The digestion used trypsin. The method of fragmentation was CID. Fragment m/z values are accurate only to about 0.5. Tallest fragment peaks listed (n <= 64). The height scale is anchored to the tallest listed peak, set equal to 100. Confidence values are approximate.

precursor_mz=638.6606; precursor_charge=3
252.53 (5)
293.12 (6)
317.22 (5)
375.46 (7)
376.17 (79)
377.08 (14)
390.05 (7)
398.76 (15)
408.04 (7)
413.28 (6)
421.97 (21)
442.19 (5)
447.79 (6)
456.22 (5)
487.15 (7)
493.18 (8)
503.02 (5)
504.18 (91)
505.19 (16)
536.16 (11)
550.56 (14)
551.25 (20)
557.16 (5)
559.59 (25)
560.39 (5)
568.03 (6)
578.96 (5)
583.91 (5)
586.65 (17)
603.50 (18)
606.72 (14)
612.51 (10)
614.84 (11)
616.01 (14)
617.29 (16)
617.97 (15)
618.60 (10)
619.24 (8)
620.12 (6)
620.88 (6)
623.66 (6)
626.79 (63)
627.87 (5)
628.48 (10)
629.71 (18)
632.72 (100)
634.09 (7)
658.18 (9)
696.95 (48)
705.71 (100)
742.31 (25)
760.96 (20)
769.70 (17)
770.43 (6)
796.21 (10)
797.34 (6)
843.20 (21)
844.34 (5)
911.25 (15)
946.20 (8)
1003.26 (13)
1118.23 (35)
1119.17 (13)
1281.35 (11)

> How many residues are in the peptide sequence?
The peptide is 12 residues long.

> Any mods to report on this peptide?
Yes, it is modified: a TMT 6/10/11-plex tag on the N-terminus, carbamidomethylation on C7 and a TMT 6/10/11-plex tag on K12.

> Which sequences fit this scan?
1. [TMT6plex]-VLDANTC[Carbamidomethyl]DYEQK[TMT6plex], 0.99

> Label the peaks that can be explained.
* 376.17 = y1
* 504.18 = y2
* 252.53 = y2(2+)
* 317.22 = y3(2+)
* 796.21 = y4
* 398.76 = y4(2+)
* 911.25 = y5
* 456.22 = y5(2+)
* 536.16 = y6(2+)
* 586.65 = y7(2+)
* 442.19 = b2
* 557.16 = b3
* 742.31 = b5
* 843.20 = b6
* 421.97 = b6(2+)
* 1003.26 = b7
* 1118.23 = b8
* 559.59 = b8(2+)
* 1281.35 = b9
* 705.71 = b10(2+)
* 769.70 = b11(2+)
* 487.15 = y2-NH3
* 413.28 = b6-H2O(2+)
* 493.18 = b7-H2O(2+)
* 550.56 = b8-H2O(2+)
* 696.95 = b10-H2O(2+)
* 760.96 = b11-H2O(2+)
* 632.72 = precursor-H2O(3+)
* 377.08 = y1 M+1
* 505.19 = y2 M+1
* 797.34 = y4 M+1
* 844.34 = b6 M+1
* 1119.17 = b8 M+1

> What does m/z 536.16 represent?
m/z 536.16 is due to y6(2+), that is, the last 6 residues (CDYEQK), charge 2+.

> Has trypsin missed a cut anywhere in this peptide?
None.